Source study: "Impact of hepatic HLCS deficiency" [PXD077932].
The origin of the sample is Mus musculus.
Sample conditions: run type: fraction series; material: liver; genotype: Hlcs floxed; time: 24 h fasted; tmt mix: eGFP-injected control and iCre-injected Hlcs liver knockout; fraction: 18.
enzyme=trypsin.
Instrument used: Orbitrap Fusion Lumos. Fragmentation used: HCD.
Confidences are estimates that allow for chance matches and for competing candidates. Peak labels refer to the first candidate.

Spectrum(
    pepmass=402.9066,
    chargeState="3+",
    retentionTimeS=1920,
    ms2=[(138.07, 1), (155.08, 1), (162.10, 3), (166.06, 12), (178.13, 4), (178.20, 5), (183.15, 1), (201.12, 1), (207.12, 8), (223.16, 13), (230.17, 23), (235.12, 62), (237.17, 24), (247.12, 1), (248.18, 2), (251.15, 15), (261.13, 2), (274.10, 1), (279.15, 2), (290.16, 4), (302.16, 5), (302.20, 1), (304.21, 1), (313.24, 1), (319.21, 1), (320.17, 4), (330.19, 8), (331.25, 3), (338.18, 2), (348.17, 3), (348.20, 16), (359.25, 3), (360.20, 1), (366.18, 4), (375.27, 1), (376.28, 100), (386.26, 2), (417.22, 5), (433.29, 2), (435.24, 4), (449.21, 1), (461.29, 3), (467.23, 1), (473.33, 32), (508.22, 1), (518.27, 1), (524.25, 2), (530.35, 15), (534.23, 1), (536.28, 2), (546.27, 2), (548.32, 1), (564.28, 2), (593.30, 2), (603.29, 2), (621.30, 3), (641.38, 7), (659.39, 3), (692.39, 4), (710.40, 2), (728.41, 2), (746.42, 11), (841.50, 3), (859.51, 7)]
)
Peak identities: 155.08 GP internal, 183.15 a(2), 201.12 LS internal, 207.12 PH-CO internal, 223.16 HL-CO internal, 230.17 whole tag, 235.12 PH internal, 237.17 y(2)(2+), 251.15 HL internal, 274.10 SEG internal, 320.17 HLS-H2O internal, 330.19 b(3)-H2O, 338.18 HLS internal, 348.20 b(3), 359.25 y(1)-NH3, 376.28 y(1), 433.29 a(4), 435.24 PHLS internal, 461.29 b(4), 467.23 HLSE internal, 473.33 y(2), 530.35 y(3), 548.32 b(5), 564.28 PHLSE internal, 621.30 PHLSEG internal, 641.38 y(4)-H2O, 659.39 y(4), 728.41 y(5)-H2O, 746.42 y(5), 841.50 y(6)-H2O, 859.51 y(6)
Candidate: IPHLSEGPK[TMT6plex] (99%)
Modified residues: a TMT 6/10/11-plex tag on K9
Formula: C52[13C]4H92N13[15N]O15
Calculated monoisotopic mass: 1205.6971 Da
Precursor error: +0.7 ppm
Matched intensity: 82%
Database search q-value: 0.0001
From protein: Acyl-CoA-binding domain-containing protein 5 (Acbd5, Q5XG73)
Organism: Mus musculus